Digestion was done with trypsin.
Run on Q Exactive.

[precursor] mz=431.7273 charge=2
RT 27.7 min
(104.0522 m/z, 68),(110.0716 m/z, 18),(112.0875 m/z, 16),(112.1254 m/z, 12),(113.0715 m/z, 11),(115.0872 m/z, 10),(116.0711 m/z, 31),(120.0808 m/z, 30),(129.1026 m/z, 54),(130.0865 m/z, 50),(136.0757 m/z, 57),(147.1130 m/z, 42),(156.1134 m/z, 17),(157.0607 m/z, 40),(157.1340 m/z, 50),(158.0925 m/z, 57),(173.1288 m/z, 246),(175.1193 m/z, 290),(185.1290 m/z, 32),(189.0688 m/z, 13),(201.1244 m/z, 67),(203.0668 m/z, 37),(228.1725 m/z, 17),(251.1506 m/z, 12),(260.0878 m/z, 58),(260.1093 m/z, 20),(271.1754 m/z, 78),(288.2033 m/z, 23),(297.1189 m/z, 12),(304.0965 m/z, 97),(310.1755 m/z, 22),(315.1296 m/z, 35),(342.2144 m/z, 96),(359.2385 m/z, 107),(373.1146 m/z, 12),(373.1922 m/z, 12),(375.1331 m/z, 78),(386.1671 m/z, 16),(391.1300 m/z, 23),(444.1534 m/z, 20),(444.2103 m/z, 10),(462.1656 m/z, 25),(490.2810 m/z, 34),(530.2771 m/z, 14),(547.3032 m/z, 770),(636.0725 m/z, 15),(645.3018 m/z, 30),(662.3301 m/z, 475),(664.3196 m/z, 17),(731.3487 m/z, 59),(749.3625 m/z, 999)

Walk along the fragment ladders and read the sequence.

The neutral mass is 861.440 Da for the 2+ precursor at m/z 431.7273.

From a start of water plus a proton (19.018), the y ions read from the C-terminal end:
y1 175.1193: +156.1015 = R
y2 288.2033: +113.0840 = L/I
y3 359.2385: +71.0352 = A
y4 490.2810: +131.0425 = M
y5 547.3032: +57.0222 = G
y6 662.3301: +115.0269 = D
y7 749.3625: +87.0324 = S
Going from the last y ion to the whole peptide (MH+): 113.08 = L/I

Answer: the peptide is ISDGMAIR, with calculated mass 861.438 Da. Telling L from I takes more than these masses.

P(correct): 99%
Fragment matches: [(104.0522, "imm(M)"), (112.0875, "imm(R-NH3)"), (157.1340, "internal-AI-CO"), (158.0925, "y1-NH3"), (173.1288, "a2"), (175.1193, "y1"), (185.1290, "internal-AI"), (189.0688, "internal-GM"), (201.1244, "b2"), (203.0668, "internal-SD"), (260.0878, "internal-SDG"), (260.1093, "internal-GMA"), (271.1754, "y2-NH3"), (288.2033, "y2"), (304.0965, "internal-DGM"), (342.2144, "y3-NH3"), (359.2385, "y3"), (373.1922, "internal-GMAI"), (375.1331, "internal-DGMA"), (391.1300, "internal-SDGM"), (490.2810, "y4"), (530.2771, "y5-NH3"), (547.3032, "y5"), (645.3018, "y6-NH3"), (662.3301, "y6"), (731.3487, "y7-H2O"), (749.3625, "y7")]